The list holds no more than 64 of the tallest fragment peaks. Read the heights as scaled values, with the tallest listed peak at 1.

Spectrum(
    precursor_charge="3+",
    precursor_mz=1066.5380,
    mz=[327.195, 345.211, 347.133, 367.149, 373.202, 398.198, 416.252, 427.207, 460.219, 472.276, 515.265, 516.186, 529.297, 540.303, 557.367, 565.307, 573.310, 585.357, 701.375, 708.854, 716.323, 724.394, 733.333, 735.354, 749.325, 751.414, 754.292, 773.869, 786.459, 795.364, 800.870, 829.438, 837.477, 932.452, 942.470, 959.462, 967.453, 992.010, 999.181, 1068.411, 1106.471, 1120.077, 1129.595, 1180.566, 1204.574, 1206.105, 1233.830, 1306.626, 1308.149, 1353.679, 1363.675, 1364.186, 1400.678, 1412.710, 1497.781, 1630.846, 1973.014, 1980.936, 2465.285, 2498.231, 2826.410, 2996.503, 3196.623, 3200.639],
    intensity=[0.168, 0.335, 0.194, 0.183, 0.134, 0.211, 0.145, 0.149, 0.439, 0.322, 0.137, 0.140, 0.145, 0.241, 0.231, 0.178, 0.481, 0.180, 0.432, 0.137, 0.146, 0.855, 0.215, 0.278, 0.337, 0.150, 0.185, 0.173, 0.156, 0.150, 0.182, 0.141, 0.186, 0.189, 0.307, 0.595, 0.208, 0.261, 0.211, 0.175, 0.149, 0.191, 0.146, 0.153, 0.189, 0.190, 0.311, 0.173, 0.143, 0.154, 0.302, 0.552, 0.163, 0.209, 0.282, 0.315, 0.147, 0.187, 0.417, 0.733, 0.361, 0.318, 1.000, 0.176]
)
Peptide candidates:
1) TTGIVLDSGDGVTHN(deam)VPIYEGYALPHAIMR, 80%
2) anything else, 20%
Precursor neutral mass: 3196.592 Da
Matched peaks: 724.394: y6, 2498.231: y23, 959.462: b10, 1364.186: y25^2 13C, 345.211: a4, 472.276: b5, 1630.846: y14, 1363.675: y25^2, 557.367: a6, 1120.077: y20^2, 1206.105: y22^2, 837.477: y7, 585.357: b6, 1353.679: b14, 373.202: b4

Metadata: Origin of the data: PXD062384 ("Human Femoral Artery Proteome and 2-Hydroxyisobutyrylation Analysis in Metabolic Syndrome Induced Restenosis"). Sample species: Homo sapiens. Cleaved with trypsin. The experiment used timsTOF Pro as its mass spectrometer. Processing: isotope clusters collapsed and converted to charge 1; other peaks left as measured.